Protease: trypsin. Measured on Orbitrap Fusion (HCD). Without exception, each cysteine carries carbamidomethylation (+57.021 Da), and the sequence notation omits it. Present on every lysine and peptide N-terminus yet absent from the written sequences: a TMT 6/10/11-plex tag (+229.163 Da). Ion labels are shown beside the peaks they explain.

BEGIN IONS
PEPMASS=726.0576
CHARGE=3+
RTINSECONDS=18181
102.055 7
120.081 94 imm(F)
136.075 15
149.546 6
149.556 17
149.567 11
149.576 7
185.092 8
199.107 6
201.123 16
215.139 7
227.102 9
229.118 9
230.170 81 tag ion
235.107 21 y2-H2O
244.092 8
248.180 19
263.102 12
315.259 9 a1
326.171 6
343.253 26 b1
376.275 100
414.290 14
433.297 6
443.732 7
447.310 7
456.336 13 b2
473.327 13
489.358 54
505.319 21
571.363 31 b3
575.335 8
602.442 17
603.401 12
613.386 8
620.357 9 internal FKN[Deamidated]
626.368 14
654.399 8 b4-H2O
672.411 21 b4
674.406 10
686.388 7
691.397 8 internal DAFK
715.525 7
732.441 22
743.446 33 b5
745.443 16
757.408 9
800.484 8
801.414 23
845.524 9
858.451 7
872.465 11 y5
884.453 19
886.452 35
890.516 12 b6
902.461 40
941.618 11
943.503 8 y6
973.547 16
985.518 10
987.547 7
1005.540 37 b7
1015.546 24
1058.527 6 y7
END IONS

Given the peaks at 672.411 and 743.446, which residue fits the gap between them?
The separation is 71.035, consistent with alanine (A) at residue mass 71.037.

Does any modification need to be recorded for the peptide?
Yes, it bears deamidation on N13.

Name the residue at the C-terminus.
Serine (S).

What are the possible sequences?
LLDTAFDLDAFKN[Deamidated]FS (highly likely, 90%)

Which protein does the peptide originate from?
2-oxoglutarate dehydrogenase complex component E1 (A0A480IZC4), residues 1024 to 1038; it is shared, with other genes numbering 2.

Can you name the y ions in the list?
y5, y6 and y7.